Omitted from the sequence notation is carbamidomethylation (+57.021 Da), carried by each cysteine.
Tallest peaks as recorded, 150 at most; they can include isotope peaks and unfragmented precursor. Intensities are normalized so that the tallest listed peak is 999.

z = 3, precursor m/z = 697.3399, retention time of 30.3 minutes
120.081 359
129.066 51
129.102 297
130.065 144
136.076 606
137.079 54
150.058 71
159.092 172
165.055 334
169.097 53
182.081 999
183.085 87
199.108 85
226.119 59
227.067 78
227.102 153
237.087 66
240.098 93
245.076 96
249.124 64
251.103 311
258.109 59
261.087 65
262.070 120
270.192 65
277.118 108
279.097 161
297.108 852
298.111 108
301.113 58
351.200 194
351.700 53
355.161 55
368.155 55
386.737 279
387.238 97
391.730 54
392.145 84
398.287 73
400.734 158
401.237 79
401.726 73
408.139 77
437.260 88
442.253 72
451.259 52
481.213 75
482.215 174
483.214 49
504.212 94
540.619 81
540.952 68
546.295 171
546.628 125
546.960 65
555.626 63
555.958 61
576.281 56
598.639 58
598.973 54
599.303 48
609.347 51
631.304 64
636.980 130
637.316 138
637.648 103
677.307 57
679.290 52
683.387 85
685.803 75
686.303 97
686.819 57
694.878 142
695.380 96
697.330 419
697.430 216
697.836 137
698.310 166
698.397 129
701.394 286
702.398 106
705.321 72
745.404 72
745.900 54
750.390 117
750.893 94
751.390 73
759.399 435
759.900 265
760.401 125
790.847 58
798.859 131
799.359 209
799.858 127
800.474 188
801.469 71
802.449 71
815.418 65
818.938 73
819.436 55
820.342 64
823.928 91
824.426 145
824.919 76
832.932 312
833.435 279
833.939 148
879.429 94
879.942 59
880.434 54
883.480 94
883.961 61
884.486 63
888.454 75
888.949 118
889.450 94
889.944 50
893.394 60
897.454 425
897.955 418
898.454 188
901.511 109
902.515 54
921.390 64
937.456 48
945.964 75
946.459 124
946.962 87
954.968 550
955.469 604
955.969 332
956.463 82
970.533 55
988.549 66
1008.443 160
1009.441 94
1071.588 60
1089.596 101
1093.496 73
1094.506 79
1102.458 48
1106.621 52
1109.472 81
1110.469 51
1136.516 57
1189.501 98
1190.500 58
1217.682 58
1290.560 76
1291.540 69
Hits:
  RIKTSDVTSTKGNEFEDY (prob. 0.99)
Molecular formula: C89H140N24O34; Calculated monoisotopic mass: 2088.9964 Da; Error: +0.7 ppm; Intensity explained: 57%; Backbone bonds with an ion: 13 of 17; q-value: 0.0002; Source protein: Probable ATP-dependent RNA helicase DDX6 (DDX6, P26196); Neutral mass: 2088.998 Da; Order taken from the database: R1-I2, T4-D6, G12-N13
Peak labels:
m/z 120.081: imm. F
m/z 136.076: imm. Y
m/z 137.079: imm. Y isotope
m/z 182.081: y1
m/z 183.085: y1 isotope
m/z 227.067: int. ED-H2O
m/z 245.076: int. ED
m/z 249.124: int. EF-CO
m/z 270.192: b2
m/z 277.118: int. EF
m/z 279.097: y2-H2O
m/z 297.108: y2
m/z 298.111: y2 isotope
m/z 301.113: int. GNE
m/z 351.200: b6 2+
m/z 351.700: b6 2+ isotope
m/z 391.730: b7-H2O 2+
m/z 392.145: int. FED
m/z 398.287: b3
m/z 400.734: b7 2+
m/z 401.237: b7 2+ isotope
m/z 408.139: y3-H2O
m/z 442.253: b8-H2O 2+
m/z 451.259: b8 2+
m/z 609.347: b11 2+
m/z 683.387: b6-H2O
m/z 686.303: y12-H2O 2+
m/z 694.878: b13 2+
m/z 695.380: b13 2+ isotope
m/z 701.394: b6
m/z 702.398: b6 isotope
m/z 750.390: b14-H2O 2+
m/z 750.893: b14-H2O 2+ isotope
m/z 751.390: b14-H2O 2+ 2nd isotope
m/z 759.399: b14 2+
m/z 759.900: b14 2+ isotope
m/z 760.401: b14 2+ 2nd isotope
m/z 823.928: b15-H2O 2+
m/z 824.426: b15-NH3 2+
m/z 832.932: b15 2+
m/z 833.435: b15 2+ isotope
m/z 833.939: b15 2+ 2nd isotope
m/z 888.454: b16-H2O 2+
m/z 888.949: b16-NH3 2+
m/z 889.450: b16-NH3 2+ isotope
m/z 889.944: b16-NH3 2+ 2nd isotope
m/z 897.454: b16 2+
m/z 897.955: b16 2+ isotope
m/z 898.454: b16 2+ 2nd isotope
m/z 901.511: b8
m/z 902.515: b8 isotope
m/z 945.964: b17-H2O 2+
m/z 946.459: b17-NH3 2+
m/z 946.962: b17-NH3 2+ isotope
m/z 954.968: b17 2+
m/z 955.469: b17 2+ isotope
m/z 955.969: b17 2+ 2nd isotope
m/z 956.463: b17 2+ 3rd isotope
m/z 970.533: b9-H2O
m/z 988.549: b9
m/z 1071.588: b10-H2O
m/z 1089.596: b10
m/z 1189.501: y10
m/z 1190.500: y10 isotope
m/z 1217.682: b11

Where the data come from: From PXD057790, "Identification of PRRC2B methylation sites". Sample organism: Homo sapiens. The digestion used chymotrypsin. The measurements used Q Exactive as the mass spectrometer and HCD for fragmentation.